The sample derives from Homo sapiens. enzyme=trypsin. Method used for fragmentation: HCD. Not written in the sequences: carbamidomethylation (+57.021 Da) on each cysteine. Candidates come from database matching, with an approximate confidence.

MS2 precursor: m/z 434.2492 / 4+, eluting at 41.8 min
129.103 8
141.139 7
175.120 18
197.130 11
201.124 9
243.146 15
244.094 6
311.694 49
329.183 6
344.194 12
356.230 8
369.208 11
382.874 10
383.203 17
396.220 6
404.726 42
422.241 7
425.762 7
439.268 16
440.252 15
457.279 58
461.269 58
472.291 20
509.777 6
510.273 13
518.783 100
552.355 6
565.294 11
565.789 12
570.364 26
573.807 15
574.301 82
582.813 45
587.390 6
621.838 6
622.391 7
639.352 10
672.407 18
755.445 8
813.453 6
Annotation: 175.120: y1 | 243.146: b2 | 244.094: internal-QD | 311.694: y4^2 | 329.183: internal-NTL | 344.194: b3 | 369.208: y5^2 | 404.726: y6^2 | 439.268: b4-18 | 440.252: b4-17 | 457.279: b4 | 461.269: y7^2 | 509.777: y8-18^2 | 510.273: y8-17^2 | 518.783: y8^2 | 552.355: b5-18 | 570.364: b5 | 573.807: y9-18^2 | 574.301: y9-17^2 | 582.813: y9^2 | 639.352: y10^2 | 813.453: b7
Rank 1: KNTLLQDLADKYRR (near certain, 99%)
Chemical formula: C75H128N24O23 | Error: +5.3 ppm | Intensity explained: 77% | Source protein: E3 ubiquitin-protein ligase RNF135 (RNF135, Q8IUD6) | Position in protein: 74-87 | Taxon: Homo sapiens | Observed mass: 1732.968 Da | Stretches of unproven order: K1-N2, K11-R13